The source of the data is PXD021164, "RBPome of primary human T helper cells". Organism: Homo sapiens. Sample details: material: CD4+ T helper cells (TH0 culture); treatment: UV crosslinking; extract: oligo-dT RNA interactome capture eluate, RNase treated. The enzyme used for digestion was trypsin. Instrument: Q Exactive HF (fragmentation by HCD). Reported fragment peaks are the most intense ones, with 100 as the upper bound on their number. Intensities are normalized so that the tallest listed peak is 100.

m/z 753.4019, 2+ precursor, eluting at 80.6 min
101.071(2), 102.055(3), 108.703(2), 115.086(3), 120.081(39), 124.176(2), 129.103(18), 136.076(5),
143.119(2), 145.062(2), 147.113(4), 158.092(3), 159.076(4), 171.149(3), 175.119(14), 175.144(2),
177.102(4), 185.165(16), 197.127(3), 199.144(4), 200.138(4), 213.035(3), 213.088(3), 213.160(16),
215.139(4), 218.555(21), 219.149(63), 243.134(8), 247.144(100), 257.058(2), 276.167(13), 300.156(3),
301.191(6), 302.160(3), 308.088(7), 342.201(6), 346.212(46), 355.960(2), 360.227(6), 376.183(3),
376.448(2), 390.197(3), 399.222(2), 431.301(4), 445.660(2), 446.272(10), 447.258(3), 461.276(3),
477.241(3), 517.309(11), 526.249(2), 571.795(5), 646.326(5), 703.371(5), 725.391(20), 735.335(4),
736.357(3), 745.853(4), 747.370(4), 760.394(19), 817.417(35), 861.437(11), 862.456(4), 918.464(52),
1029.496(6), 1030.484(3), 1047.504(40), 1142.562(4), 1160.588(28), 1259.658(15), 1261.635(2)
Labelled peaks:
  175.119 y1
  276.167 y2
  446.272 y4
  517.309 y5
  703.371 y6
  760.394 y7
  817.417 y8
  918.464 y9
  1047.504 y10
  1160.588 y11
  1259.658 y12
  247.144 b2
  346.212 b3
  158.092 y1-NH3
  1029.496 y10-H2O
  1030.484 y10-NH3
  571.795 y11-H2O(2+)
  219.149 a2
  159.076 int TG
  171.149 int VV-CO
  185.165 int VL-CO
  197.127 int IT-H2O
  199.144 int VV
  213.160 int VL
  215.139 int IT
  243.134 int LE
  342.201 int VLE
  102.055 E immonium
  120.081 F immonium
ID: FVVLETGGE[Carbamidomethyl]AGITR
Chance of being right: 90%
Modified residues: carbamidomethylation on E9; Formula: C66H108N18O22; Calculated mass: 1504.7886 Da; Precursor mass error: +0.5 ppm; Bonds covered: 11 of 13; Protein match: Zinc finger CCCH-type antiviral protein 1 (ZC3HAV1, Q7Z2W4); Position in protein: 49-62; Order not fixed by the main ion series: F1-V2, G11-I12